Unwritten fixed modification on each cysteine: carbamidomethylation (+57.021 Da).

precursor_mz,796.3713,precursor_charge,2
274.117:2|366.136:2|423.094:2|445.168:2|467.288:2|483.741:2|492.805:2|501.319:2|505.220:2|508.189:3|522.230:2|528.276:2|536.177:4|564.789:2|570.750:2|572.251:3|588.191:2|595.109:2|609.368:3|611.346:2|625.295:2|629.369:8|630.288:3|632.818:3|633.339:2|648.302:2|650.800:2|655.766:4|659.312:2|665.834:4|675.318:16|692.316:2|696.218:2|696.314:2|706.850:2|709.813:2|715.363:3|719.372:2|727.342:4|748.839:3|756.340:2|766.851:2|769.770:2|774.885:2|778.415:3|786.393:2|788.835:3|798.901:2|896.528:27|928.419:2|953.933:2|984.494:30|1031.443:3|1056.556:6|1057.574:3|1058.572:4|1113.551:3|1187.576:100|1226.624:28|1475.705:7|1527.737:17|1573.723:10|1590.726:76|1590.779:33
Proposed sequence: DM(+15.99)CLCPAVQTRPK
Posterior probability: 90%
Mods: oxidation on M2
Calculated monoisotopic mass: 1590.7317 Da
Share of listed intensity explained: 11%
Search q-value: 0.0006
Order not fixed by the main ion series: D1-C3, P6-V8, T10-K13
Annotation: 501.319 y4 | 629.369 y5 | 896.528 y8 | 1056.556 y9 | 423.094 b3 | 536.177 b4 | 696.218 b5 | 508.189 a4

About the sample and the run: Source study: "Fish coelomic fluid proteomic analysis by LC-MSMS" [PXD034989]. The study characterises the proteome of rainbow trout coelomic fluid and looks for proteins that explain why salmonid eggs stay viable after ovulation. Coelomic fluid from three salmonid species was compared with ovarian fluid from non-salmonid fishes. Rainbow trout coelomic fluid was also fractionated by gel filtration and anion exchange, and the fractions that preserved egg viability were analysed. Proteins were digested with trypsin. Acquisition instrument: timsTOF Pro.